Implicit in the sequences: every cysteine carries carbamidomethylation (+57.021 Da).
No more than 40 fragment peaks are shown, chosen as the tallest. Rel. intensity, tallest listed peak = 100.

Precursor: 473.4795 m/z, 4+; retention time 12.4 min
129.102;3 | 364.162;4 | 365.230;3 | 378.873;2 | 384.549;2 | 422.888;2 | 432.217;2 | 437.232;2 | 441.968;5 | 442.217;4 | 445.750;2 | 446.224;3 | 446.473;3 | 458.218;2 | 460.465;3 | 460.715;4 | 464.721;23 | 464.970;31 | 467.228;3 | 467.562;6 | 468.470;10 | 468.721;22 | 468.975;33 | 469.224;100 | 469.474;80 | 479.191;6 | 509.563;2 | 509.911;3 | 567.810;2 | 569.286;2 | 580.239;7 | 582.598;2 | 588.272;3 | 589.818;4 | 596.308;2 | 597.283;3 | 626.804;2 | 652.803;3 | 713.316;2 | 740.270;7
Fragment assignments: 364.162 y3 +CGK, 479.191 y4 +D, 580.239 y5 +T, 740.270 y6 +C, 713.316 y12++, 509.563 y13+++ +T, 588.272 y15+++ +VH, 365.230 b3 +KVH, 384.549 b10+++, 129.102 y1-H2O, 567.810 b10-NH3++, 468.975 p-H2O++++, 469.224 p-NH3++++, 469.474 p-NH3++++ isotope
Peptide: KVHTGQKPFQCTDCGK [highly likely, 90%]
Modifications: only the fixed ones; Elemental formula: C79H127N25O25S2; Calculated monoisotopic mass: 1889.8876 Da; Matched intensity: 63%; Bond coverage: 7 of 15; Residues whose order the peaks leave open: V2-H3, G5-Q10, C14-K16

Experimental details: Sample conditions: run type: standard. Fragmentation = HCD. No biological sample was used; the peptides were synthesised.